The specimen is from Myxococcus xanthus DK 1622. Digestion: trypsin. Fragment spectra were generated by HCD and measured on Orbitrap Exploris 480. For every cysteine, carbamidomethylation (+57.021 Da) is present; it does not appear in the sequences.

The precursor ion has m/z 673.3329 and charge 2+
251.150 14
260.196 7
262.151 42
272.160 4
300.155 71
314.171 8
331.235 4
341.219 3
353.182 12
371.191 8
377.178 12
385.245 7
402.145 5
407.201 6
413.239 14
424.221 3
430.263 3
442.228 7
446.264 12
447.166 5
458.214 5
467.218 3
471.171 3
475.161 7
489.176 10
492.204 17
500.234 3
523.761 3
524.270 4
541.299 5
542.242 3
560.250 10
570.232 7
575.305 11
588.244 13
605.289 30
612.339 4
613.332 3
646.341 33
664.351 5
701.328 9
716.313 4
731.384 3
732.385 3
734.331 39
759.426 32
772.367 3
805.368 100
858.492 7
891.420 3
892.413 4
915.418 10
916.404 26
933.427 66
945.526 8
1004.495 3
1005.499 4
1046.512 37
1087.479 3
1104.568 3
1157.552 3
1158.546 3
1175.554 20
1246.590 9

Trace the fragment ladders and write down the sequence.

The precursor m/z of 673.3329 at charge 2+ translates to a neutral mass of 1344.651 Da.

From the C-terminus, the y series, with water plus one proton (19.018) as its origin:
y2 262.151: +243.133 = possibly D + K, or R + S
y3 377.178: +115.027 = D
y4 492.204: +115.026 = D
y5 605.289: +113.085 = L/I
y6 734.331: +129.042 = E
y7 805.368: +71.037 = A
y8 933.427: +128.059 = Q
y9 1046.512: +113.085 = L/I
y10 1175.554: +129.042 = E
y11 1246.590: +71.036 = A
What remains between the final y ion and the whole peptide (MH+)? 99.07 = V

Series: b; read from: N-terminus; start: a proton (1.007):
b 300.155: +299.148 = possibly L/I + W
b 413.239: +113.084 = L/I
b 541.299: +128.060 = Q
b 612.339: +71.040 = A

Together the steps give VAELQAELDD[gap 243.133], with each open stretch written as its mass. L = Leu or Ile.

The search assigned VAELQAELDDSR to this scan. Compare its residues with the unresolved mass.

The gap of 243.133 is SR, calculated 243.133.
The peptide's calculated mass is 1344.652 Da.

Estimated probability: 99%
Labelled peaks: 805.37: y7, 300.16: b3, 933.43: y8, 262.15: y2, 734.33: y6, 1046.51: y9, 605.29: y5, 916.40: y8-NH3, 1175.55: y10, 492.20: y4, 413.24: b4, 377.18: y3, 353.18: int ELQ-H2O, 915.42: y8-H2O, 1246.59: y11, 371.19: int ELQ, 314.17: int AEL, 442.23: int AELQ, 385.25: a4, 541.30: b5, 458.21: y8-H2O++, 524.27: b5-NH3, 612.34: b6, 272.16: a3, 1158.55: y10-H2O isotope, 523.76: y9++, 1157.55: y10-H2O, 467.22: y8++